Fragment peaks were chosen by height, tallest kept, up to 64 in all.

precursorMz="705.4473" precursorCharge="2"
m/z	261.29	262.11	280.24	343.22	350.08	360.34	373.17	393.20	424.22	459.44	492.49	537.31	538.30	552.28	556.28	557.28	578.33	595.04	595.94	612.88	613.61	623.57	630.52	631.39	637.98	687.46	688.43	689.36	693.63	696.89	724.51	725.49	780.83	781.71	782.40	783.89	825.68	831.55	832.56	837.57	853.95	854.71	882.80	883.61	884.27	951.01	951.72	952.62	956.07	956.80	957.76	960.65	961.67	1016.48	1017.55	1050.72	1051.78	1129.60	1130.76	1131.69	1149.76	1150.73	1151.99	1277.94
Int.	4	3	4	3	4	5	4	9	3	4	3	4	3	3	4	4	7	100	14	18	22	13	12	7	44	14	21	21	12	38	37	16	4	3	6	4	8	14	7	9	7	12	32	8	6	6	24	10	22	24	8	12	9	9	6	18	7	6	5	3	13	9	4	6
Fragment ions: 280.24 = y2 | 393.20 = y3 | 724.51 = y6 | 837.57 = y7 | 951.72 = y8 | 1050.72 = y9 | 1149.76 = y10 | 1277.94 = y11 | 261.29 = b2 | 360.34 = b3 | 459.44 = b4 | 1130.76 = b10 | 630.52 = y11-18^2+ | 343.22 = b3-17 | 556.28 = b5-17 | 696.89 = prec-18^2+ | 725.49 = y6 13C | 952.62 = y8 13C | 1051.78 = y9 13C | 1150.73 = y10 13C
Ranking: {"K(+4.03)QVVNIPSFIVR(+6.02)": "almost certain"}
Chemical formula: C59[13C]6H106[2H]4N18O16; Intensity explained: 30%; Bond coverage: 8 of 11; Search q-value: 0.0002; Protein: Small ribosomal subunit protein uS4 (RPS9, P46781); Protein positions: 139-150; Neutral mass: 1408.880 Da

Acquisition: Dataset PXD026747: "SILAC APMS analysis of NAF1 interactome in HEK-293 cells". The origin of the sample is Homo sapiens. Digestion: trypsin. Recorded on LTQ Orbitrap Elite. Fragments were measured at unit resolution, so match them within 0.5 m/z.